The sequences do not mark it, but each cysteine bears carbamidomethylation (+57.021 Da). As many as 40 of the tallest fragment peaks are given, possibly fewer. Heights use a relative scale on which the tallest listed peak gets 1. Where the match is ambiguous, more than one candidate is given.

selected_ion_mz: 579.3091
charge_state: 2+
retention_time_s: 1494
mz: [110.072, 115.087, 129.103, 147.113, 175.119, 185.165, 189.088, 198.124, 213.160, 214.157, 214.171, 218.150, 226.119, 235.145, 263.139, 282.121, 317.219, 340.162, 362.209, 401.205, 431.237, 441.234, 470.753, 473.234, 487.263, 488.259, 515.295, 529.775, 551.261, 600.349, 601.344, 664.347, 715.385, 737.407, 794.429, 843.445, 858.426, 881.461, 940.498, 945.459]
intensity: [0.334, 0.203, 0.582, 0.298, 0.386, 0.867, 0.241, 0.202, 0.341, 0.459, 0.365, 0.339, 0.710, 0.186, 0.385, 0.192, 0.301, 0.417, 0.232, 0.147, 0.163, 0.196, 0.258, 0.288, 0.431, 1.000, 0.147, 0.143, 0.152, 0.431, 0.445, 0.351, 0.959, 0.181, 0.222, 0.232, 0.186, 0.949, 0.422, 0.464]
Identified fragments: 175.12 (y1 +R), 551.26 (y4 +M(+15.99)QT), 664.35 (y5 +L), 401.21 (y6(2+) +H), 858.43 (y7 +G), 945.46 (y8 +S), 473.23 (y8(2+)), 529.78 (y9(2+) +L), 213.16 (b2 +VL), 487.26 (y4-64), 600.35 (y5-64), 737.41 (y6-64), 794.43 (y7-64), 881.46 (y8-64), 441.23 (y8-64(2+)), 185.17 (a2), 282.12 (int. SGH), 110.07 (imm(H))
Putative IDs:
1. VLSGHLM(+15.99)QTR	0.99
Mods: oxidation on M7
Precursor error: +1.2 ppm
Explained intensity: 42%
Backbone bonds with an ion: 7 of 9
Precursor neutral mass: 1156.604 Da

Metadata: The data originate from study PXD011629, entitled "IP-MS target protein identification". The sample: material: SDS-PAGE gel band of immunoprecipitate; treatment: immunoprecipitation with monoclonal antibody; extract: antibody pull-down, in-gel digest. Peptides were produced with trypsin as the protease. The data were collected using HCD fragmentation.